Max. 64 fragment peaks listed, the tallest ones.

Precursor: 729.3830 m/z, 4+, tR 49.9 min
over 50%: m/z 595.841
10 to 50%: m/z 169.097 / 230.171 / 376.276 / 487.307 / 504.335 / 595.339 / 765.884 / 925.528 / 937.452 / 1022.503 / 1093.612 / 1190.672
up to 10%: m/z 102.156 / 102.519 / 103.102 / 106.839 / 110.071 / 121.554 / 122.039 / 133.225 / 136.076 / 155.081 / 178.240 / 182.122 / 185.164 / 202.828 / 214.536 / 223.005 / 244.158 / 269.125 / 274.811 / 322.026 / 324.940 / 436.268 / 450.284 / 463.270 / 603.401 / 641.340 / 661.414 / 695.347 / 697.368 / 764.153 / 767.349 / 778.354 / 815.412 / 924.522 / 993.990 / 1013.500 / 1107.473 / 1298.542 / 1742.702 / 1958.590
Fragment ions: 376.276 (y1) | 504.335 (y2) | 603.401 (y3) | 436.268 (y6 2+) | 641.340 (b5) | 765.884 (b10 2+) | 815.412 (b11 2+) | 937.452 (b13 2+) | 993.990 (b14 2+) | 1022.503 (b15 2+) | 487.307 (y2-NH3) | 244.158 (y2-NH3 2+) | 1013.500 (b15-H2O 2+) | 185.164 (a2) | 269.125 (int(PGN)) | 110.071 (immonium H) | 136.076 (immonium Y) | 230.171 (tag ion)
Candidate: VLQHYQEC[Carbamidomethyl]DK[TMT6plex]VEDLGPGNVQK[TMT6plex] - 90%
Mods: carbamidomethylation on C8, a TMT 6/10/11-plex tag on K10 and a TMT 6/10/11-plex tag on K21; Molecular formula: C121[13C]8H206N32[15N]2O40S; Theoretical neutral mass: 2913.5060 Da; Precursor error: -1.1 ppm; Matched intensity: 39%; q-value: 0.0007; Protein match: Mitochondrial carrier 2 (MTCH2, A0ABI7YAP6); Precursor neutral mass: 2913.503 Da

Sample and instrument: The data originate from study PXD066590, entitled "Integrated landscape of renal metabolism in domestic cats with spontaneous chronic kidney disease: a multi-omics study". Sampled organism(s): Felis catus. Conditions of this sample: material: kidney medulla. The proteins had been digested by trypsin. Data were collected on Orbitrap Fusion Lumos.